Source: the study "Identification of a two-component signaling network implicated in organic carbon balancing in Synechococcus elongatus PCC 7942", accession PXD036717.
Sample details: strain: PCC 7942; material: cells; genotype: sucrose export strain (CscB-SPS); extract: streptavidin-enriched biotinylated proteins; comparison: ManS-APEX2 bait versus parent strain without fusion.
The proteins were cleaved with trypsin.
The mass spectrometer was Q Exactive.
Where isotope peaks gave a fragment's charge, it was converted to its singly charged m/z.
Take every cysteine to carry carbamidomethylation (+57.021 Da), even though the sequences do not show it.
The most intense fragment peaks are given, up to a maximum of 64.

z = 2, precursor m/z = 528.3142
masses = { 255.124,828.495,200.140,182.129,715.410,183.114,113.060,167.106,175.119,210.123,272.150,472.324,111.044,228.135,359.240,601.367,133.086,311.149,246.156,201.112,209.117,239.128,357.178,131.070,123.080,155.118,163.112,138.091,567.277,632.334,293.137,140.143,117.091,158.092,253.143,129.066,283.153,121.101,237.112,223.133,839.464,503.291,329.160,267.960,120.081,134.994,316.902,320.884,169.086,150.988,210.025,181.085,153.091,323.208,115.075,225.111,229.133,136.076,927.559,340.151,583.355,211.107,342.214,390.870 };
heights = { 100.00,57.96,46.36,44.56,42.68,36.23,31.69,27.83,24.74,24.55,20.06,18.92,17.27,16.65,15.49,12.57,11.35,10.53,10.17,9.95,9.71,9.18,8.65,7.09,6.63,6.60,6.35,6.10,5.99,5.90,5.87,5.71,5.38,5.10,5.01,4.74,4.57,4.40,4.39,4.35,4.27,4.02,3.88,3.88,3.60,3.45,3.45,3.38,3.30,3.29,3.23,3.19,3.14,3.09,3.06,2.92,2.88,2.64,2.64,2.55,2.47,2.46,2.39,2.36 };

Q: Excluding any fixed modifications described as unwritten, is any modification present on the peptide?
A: Modifications to report: none.

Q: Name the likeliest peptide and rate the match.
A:
1. QVLNELLAR	0.99

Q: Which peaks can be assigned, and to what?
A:
y1 175.119
y2 246.156
y3 359.240
y4 472.324
y5 601.367
y6 715.410
y7 828.495
y8 927.559
b2 228.135
y1-NH3 158.092
y3-NH3 342.214
y5-H2O 583.355
b2-H2O 210.123
b2-NH3 211.107
b3-H2O 323.208
b5-NH3 567.277
a2 200.140
LNE internal 357.178

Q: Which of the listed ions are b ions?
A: b2.